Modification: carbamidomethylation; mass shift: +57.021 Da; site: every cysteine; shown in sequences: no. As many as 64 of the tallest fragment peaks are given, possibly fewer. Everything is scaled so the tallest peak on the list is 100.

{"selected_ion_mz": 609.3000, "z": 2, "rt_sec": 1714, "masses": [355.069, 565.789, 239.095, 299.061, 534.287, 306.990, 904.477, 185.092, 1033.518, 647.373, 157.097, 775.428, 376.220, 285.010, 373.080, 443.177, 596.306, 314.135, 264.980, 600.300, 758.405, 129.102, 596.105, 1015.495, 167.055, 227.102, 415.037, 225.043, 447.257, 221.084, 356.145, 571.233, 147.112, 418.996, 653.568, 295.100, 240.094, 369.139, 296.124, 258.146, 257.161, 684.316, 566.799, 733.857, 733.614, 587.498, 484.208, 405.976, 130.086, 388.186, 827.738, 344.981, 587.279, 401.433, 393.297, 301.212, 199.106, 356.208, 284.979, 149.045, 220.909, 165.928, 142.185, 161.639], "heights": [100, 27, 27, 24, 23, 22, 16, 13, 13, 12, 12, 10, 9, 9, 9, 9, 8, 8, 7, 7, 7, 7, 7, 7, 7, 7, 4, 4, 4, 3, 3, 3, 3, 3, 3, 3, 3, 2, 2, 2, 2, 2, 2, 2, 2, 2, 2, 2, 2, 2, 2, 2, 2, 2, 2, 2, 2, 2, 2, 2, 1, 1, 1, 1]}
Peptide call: SPEQ(deam)QLSATQK (confidence 0.99)
Modified residues: deamidation on Q4; Molecular formula: C50H84N14O21; Calculated monoisotopic mass: 1216.5935 Da; Error: -6.6 ppm; Taxon: Homo sapiens; Measured neutral mass: 1216.585 Da; Order not shown by the fragments: T9-Q10
Marked peaks: 565.789 y10++, 534.287 y5+, 904.477 y8+, 185.092 b2+, 1033.518 y9+, 647.373 y6+, 157.097 a2+, 775.428 y7+, 376.220 y3+, 443.177 b4+, 314.135 b3+, 600.300 p-H2O++, 758.405 y7-NH3+, 129.102 y1-H2O+, 1015.495 y9-H2O+, 447.257 y4+, 356.145 int. PEQ(deam), 571.233 b5+, 147.112 y1+, 296.124 b3-H2O+, 258.146 y2-NH3+, 257.161 y2-H2O+, 684.316 b6+, 484.208 int. PEQ(deam)Q, 130.086 y1-NH3+

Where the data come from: The sample comes from Homo sapiens. Enzyme used for proteolysis: trypsin. Spectra were acquired by HCD fragmentation.